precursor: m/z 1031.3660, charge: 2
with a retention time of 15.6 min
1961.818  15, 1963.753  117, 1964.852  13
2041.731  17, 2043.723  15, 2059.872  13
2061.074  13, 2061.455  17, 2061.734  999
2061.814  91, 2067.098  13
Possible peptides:
* VQEHEDS(+79.97)GDS(+79.97)EVENEAK (possible)
Neutral mass: 2060.717 Da
Peak labels: {"2061.734": "precursor"}

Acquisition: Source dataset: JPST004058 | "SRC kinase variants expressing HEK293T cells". The sample under study is from Homo sapiens. Sample details: strain: HEK293T; material: cell lysate; extract: TiO2 phosphopeptide enrichment. The sample was digested using trypsin.